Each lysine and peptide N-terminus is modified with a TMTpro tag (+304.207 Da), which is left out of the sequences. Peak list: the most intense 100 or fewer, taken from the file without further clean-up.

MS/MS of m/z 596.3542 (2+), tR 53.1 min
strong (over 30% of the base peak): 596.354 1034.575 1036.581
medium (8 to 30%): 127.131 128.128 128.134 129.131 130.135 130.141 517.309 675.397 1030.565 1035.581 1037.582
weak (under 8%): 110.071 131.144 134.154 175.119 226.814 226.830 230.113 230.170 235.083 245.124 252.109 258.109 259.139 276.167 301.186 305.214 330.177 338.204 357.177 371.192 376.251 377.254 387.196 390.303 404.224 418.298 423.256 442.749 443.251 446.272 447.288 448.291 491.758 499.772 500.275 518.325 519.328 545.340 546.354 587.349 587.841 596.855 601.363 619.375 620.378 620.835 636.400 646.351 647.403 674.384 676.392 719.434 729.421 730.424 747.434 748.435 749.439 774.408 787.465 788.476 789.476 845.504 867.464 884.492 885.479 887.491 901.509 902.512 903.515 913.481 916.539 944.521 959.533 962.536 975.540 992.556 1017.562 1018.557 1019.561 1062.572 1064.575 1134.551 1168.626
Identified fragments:
- prec++, 596.354
- reporter, 129.131
- reporter, 128.128
- reporter, 127.131
- reporter, 130.135
- reporter, 128.134
- reporter, 130.141
- b3+, 675.397
- y5+, 517.309
- prec++ iso1, 596.855
- y1+, 175.119
- reporter, 134.154
- b4+, 788.476
- b1+, 418.298
- y7+, 774.408
- b5+, 845.504
- b6+, 916.539
- b2+, 546.354
- reporter, 131.144
- cleaved tag, 305.214
- y2-NH3+, 259.139
- prec-H2O++, 587.349
- y4+, 404.224
- a1+, 390.303
- prec-NH3++, 587.841
- y6+, 646.351
- a3+, 647.403
- y3-NH3+, 330.177
- b4+ iso1, 789.476
- int QEL, 371.192
- y2+, 276.167
- y4-NH3+, 387.196
- int GAT, 230.113
Peptide matches:
1. LQELGATR, near certain, 99%
Mods: only the fixed ones; Monoisotopic mass: 1190.6944 Da; Precursor error: -0.4 ppm; Matched intensity: 53%; Cleavages seen: 7 of 7; Order not shown by the fragments: none
Looks chimeric with: AAATQHNLEVLASR (3+, m/z 595.67): y4+ 446.272, b2+ 447.288, b3+ 518.325, y5+ 545.340, b4+ 619.375, y6+ 674.384, b5+ 747.434, y7+ 787.465, b6+ 884.492, y8+ 901.509

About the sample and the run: For digestion, trypsin was used. The peptides were measured on Orbitrap Fusion Lumos.